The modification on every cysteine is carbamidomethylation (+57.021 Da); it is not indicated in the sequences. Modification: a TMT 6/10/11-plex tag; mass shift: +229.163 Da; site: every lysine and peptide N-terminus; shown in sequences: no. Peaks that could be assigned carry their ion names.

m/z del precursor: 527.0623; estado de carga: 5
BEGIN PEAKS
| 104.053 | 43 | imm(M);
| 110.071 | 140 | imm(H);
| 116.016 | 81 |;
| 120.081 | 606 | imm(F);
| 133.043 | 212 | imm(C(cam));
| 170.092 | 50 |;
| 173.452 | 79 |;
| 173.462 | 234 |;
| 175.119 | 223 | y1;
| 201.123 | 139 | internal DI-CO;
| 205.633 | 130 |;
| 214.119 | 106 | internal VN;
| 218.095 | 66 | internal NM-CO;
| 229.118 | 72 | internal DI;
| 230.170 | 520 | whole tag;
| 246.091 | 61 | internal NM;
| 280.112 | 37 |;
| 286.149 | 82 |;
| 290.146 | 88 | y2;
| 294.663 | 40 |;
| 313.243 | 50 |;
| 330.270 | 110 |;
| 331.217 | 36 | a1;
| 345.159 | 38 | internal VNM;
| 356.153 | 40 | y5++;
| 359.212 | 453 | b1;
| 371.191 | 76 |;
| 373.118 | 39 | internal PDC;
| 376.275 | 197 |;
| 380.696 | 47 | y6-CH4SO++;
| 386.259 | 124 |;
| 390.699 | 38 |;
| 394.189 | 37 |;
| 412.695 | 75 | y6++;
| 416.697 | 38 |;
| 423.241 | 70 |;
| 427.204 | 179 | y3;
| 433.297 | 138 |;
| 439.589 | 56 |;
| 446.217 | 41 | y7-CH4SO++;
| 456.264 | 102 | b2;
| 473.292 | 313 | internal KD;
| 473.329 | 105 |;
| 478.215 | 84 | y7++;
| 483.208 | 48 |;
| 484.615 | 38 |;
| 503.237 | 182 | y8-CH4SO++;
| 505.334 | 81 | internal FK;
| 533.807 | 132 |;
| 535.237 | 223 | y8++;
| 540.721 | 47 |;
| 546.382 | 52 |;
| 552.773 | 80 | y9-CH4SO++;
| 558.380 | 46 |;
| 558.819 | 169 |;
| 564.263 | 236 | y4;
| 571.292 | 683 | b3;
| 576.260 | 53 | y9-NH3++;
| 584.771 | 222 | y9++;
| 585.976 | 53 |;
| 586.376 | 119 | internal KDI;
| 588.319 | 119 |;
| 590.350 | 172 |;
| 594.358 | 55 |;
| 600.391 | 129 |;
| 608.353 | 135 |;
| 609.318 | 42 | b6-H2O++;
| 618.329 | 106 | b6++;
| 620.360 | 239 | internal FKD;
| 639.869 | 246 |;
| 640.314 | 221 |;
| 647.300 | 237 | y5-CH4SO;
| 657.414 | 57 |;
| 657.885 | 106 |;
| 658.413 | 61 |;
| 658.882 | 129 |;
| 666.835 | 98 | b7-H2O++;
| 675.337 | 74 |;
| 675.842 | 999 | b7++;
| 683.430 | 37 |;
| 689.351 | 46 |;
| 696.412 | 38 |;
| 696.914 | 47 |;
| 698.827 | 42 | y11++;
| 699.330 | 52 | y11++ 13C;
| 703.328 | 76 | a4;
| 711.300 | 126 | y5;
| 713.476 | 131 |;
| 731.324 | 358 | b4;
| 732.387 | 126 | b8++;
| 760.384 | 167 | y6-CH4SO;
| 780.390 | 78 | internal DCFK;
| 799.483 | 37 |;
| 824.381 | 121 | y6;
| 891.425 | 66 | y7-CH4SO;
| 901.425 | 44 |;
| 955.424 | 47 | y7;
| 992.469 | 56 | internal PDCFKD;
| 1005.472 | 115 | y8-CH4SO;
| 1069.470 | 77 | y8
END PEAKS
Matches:
1. EPDCFKDIVNMLM(ox)HHDR 99%
Elemental formula: C107[13C]8H181N29[15N]2O33S3; Calculated monoisotopic mass: 2630.2809 Da; Precursor mass error: -2.2 ppm; Explained intensity: 68%; Cleavages seen: 15 of 16; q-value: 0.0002; Precursor neutral mass: 2630.275 Da; Stretches of unproven order: F5-K6

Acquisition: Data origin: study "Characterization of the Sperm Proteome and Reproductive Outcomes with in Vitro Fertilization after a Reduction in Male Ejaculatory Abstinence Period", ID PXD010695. Taxonomy: Homo sapiens. Conditions of this sample: material: sperm from semen; clinical group: normal. Digestion of the proteins employed trypsin. Recorded with HCD fragmentation (instrument: Orbitrap Fusion).